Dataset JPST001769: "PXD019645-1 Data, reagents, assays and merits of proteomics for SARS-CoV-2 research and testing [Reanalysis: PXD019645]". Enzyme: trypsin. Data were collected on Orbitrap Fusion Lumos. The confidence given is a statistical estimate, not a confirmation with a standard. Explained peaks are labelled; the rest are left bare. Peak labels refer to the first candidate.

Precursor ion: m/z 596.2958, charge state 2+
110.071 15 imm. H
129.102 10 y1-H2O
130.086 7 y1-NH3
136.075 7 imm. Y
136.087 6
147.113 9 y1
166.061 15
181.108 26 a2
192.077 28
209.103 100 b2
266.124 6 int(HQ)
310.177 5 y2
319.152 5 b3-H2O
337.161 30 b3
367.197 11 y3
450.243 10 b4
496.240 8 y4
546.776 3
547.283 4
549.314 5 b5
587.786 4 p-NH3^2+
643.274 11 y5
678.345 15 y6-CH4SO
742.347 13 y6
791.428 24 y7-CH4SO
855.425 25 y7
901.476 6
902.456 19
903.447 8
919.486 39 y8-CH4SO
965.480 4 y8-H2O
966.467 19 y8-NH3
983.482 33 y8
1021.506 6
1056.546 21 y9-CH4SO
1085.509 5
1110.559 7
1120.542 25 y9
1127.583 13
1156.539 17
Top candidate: AHQLVM[Oxidation]EGYK (confidence 0.99)
Modified residues: oxidation on M6; Monoisotopic mass: 1190.5754 Da; Explained intensity: 78%; Bond coverage: 9 of 9; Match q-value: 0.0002; Observed mass: 1190.577 Da; Residues whose order the peaks leave open: none